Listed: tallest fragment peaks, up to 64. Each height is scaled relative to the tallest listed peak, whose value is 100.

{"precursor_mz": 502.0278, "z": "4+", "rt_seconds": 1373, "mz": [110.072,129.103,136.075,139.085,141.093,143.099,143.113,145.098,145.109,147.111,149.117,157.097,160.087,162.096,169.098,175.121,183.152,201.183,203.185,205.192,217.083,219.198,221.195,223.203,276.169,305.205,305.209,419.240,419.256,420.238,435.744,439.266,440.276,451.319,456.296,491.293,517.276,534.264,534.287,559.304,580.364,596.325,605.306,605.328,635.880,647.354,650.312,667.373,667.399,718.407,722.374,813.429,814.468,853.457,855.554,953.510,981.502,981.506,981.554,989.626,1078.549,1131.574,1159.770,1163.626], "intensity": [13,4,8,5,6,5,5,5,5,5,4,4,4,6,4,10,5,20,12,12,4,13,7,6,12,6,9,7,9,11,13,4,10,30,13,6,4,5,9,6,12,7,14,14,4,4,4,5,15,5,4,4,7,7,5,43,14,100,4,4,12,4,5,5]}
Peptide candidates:
- [iTRAQ8plex]-DRYGGQPLFSEK[iTRAQ8plex] - secure
Modified residues: an iTRAQ 8-plex tag on the N-terminus and an iTRAQ 8-plex tag on K12
Theoretical neutral mass: 2004.0890 Da
Explained intensity: 42%
Bond coverage: 8 of 11
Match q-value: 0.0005
Taxon: Felis catus
Stretches of unproven order: R2-G5
Marked peaks: 451.319 is y1 | 580.364 is y2 | 667.399 is y3 | 814.468 is y4 | 420.238 is b1 | 853.457 is b5 | 981.506 is b6 | 1078.549 is b7 | 596.325 is b8++ | 559.304 is b2-NH3 | 722.374 is b3-NH3 | 953.510 is a6 | 136.075 is immonium Y

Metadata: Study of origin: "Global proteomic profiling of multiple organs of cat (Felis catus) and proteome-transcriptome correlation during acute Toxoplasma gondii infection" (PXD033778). Sample origin: Felis catus. Recorded for this sample: time: 7 days post-infection. Proteolytic enzyme: trypsin. Tandem mass spectra were obtained on TripleTOF 5600.